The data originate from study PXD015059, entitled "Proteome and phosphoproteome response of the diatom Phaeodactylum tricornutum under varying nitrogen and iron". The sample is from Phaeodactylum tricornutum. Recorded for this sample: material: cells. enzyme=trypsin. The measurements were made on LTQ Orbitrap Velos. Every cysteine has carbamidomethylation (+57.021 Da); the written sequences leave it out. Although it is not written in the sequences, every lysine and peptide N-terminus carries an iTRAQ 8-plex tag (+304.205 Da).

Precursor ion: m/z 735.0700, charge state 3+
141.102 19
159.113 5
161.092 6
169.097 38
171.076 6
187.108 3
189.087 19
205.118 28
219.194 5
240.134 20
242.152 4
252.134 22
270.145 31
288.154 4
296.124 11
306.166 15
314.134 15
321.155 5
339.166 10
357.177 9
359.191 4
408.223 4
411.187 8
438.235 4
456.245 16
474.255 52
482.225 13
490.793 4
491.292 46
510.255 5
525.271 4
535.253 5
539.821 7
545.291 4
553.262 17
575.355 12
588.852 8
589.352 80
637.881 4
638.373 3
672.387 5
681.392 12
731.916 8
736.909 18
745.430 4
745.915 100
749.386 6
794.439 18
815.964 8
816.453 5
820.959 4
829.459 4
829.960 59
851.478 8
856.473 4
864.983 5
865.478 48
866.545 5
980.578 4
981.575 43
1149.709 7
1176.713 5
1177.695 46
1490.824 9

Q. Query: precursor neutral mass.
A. 2202.188 Da, obtained as 3 × (m/z − 1.00728).

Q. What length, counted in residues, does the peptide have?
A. 16 residues in total.

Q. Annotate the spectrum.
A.
- 205.118: y2
- 306.166: y3
- 474.255: y5
- 545.291: y6
- 866.545: b2
- 981.575: b3
- 491.292: b3²⁺
- 539.821: b4²⁺
- 1177.695: b5
- 589.352: b5²⁺
- 637.881: b6²⁺
- 681.392: b7²⁺
- 1490.824: b8
- 745.915: b8²⁺
- 794.439: b9²⁺
- 829.960: b10²⁺
- 865.478: b11²⁺
- 187.108: y2-H2O
- 288.154: y3-H2O
- 359.191: y4-H2O
- 456.245: y5-H2O
- 672.387: b7-H2O²⁺
- 736.909: b8-H2O²⁺
- 820.959: b10-H2O²⁺
- 856.473: b11-H2O²⁺
- 1149.709: a5
- 141.102: PA-CO internal
- 161.092: TS-CO internal
- 169.097: PA internal
- 171.076: TS-H2O internal
- 189.087: TS internal
- 240.134: PAA internal
- 252.134: PAT-H2O internal
- 270.145: PAT internal
- 296.124: PSE-H2O internal
- 314.134: PSE internal
- 357.177: PATS internal
- 408.223: PAAPA internal
- 411.187: PSEP internal
- 482.225: PSEPA internal
- 510.255: PVPSE internal
- 553.262: PSEPAA internal

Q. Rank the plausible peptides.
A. KEDPVPSEPAAPATSV
Estimated confidence: very strong

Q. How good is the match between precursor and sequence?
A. The theoretical value, m/z 735.0737, yields a relative error of -5.1 ppm.